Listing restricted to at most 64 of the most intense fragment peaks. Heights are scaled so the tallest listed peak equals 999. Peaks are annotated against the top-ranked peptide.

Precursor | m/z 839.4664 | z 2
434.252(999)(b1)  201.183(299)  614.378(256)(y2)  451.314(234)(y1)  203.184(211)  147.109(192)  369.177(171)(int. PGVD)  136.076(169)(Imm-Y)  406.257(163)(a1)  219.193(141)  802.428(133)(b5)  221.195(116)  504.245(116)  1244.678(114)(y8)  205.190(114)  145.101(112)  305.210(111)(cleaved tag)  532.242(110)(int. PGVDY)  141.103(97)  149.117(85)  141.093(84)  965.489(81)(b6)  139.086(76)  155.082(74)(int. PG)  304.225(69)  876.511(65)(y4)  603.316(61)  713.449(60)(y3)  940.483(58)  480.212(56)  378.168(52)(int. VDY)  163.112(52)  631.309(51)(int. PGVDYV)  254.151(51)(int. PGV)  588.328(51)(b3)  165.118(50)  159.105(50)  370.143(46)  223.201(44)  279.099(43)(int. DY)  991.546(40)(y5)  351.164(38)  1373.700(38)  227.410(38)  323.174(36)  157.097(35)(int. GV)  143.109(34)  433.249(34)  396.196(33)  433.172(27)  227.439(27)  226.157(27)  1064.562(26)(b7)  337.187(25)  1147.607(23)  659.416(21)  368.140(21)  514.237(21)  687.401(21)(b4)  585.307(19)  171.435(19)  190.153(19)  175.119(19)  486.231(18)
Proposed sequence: [+304.2054]-EPGVDYVYK[+304.2054]
Estimated probability: 99%
Lower-ranked matches: none
Mods: an iTRAQ 8-plex tag on the N-terminus and an iTRAQ 8-plex tag on K9
Explained intensity: 54%
Bond coverage: 7 of 8
Neutral mass: 1676.918 Da

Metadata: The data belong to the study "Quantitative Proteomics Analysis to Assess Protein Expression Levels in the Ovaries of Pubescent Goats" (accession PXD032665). Organism(s): Capra hircus. The sample: strain: Anhui white goat; material: ovary; itraq mix: prepubertal and pubertal ovaries. Proteins were proteolysed with trypsin. Instrument for these spectra: Q Exactive HF.